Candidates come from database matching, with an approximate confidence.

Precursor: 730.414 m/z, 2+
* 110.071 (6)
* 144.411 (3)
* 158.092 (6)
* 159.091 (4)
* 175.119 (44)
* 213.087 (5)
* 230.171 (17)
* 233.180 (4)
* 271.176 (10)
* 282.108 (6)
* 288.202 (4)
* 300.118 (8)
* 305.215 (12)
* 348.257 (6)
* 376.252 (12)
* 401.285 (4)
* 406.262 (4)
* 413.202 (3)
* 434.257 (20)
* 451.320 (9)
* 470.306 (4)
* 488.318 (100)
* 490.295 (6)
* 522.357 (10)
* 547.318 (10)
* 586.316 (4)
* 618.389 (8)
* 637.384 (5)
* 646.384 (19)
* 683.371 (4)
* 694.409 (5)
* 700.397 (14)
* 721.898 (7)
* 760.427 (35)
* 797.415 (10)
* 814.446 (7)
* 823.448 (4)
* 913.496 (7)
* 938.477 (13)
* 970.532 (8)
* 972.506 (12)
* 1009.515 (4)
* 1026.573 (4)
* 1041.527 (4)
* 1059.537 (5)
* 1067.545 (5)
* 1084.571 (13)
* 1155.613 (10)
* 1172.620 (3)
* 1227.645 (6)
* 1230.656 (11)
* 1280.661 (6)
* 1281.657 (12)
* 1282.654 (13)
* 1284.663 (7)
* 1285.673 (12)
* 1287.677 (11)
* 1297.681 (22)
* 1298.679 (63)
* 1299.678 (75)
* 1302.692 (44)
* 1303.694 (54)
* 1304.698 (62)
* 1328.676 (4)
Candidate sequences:
- (tmtpro)-ANGVNPDSLLR (confident)
Molecular formula: C56[13C]7H107N17[15N]2O20
Theoretical neutral mass: 1458.8115 Da
Cleavages seen: 9 of 10
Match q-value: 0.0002
From protein: Integrator complex subunit 2 (INTS2, Q9H0H0)
Species: Homo sapiens
Observed mass: 1458.813 Da
Order taken from the database: P6-D7
What each peak is: 175.12: y1, 288.20: y2, 401.29: y3, 488.32: y4, 700.40: y6, 814.45: y7, 913.50: y8, 970.53: y9, 1084.57: y10, 376.25: b1, 490.30: b2, 547.32: b3, 646.38: b4, 760.43: b5, 972.51: b7, 1059.54: b8, 1172.62: b9, 158.09: y1-NH3, 271.18: y2-NH3, 470.31: y4-H2O, 586.32: y5-NH3, 683.37: y6-NH3, 797.42: y7-NH3, 1067.55: y10-NH3, 1041.53: b8-H2O, 348.26: a1, 618.39: a4, 721.90: parent-NH3(2+), 213.09: internal PD, 282.11: internal PDS-H2O, 300.12: internal PDS, 413.20: internal PDSL, 305.22: cleaved tag

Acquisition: Species of origin: Homo sapiens. The study extends TMTpro isobaric tagging to a 35-plex set by adding deuterium-containing reporter variants, normalising non-deuterated and deuterated channels as separate sub-plexes joined by a bridge channel. The approach was applied to compare protein expression between human cell lines and to a cysteine chemoproteomics experiment for compounds binding Pin1 cysteine-113. Conditions of this sample: material: cells. The sample was digested using trypsin. Precursors were fragmented using HCD.